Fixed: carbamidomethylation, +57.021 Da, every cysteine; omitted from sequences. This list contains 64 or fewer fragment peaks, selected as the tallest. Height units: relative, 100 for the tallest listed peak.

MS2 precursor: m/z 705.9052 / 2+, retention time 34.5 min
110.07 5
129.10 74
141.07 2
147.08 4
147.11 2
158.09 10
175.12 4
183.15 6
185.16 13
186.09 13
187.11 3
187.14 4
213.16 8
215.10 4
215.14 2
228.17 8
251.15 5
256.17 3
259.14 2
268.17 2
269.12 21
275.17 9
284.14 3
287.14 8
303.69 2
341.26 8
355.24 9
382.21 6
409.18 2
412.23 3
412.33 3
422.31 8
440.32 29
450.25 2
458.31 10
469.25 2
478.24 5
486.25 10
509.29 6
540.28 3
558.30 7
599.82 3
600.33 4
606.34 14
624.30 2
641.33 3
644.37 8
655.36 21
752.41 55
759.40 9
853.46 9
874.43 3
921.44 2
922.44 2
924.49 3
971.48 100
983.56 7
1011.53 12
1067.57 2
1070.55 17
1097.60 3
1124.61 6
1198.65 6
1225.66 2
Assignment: IVKVPDDADAVLR
Reliability: 0.99
Mods: none | Precursor error: +5.7 ppm | Backbone bonds with an ion: 8 of 12 | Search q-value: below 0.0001 | From protein: LPS-assembly lipoprotein LptE (lptE, A0ABD6PX31) | Residues: 59-71 | Precursor neutral mass: 1409.796 Da | Residues the ladder does not order: I1-V2, A8-D9, A10-L12
Fragment assignments:
- 971.48: y9
- 440.32: b4
- 1070.55: y10
- 185.16: a2
- 158.09: y1-NH3
- 486.25: y9++
- 458.31: y4
- 759.40: y7
- 644.37: y6
- 341.26: b3
- 213.16: b2
- 422.31: b4-H2O
- 1198.65: y11
- 175.12: y1
- 600.33: y11++ M+1
- 874.43: y8
- 599.82: y11++
- 412.33: a4

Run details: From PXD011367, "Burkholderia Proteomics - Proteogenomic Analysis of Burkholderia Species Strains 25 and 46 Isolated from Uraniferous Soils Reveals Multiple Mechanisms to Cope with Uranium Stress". The sample was obtained from Burkholderia sp. H5.7(2011). Sample conditions: strain: SRS-46; genome: SAMN08567954; material: cells; treatment: untreated (no uranium); dose: 0 µM uranium; time: 1 day; medium: 4 M medium with 0.04% yeast extract. For digestion, trypsin was used. Data acquired on Q Exactive.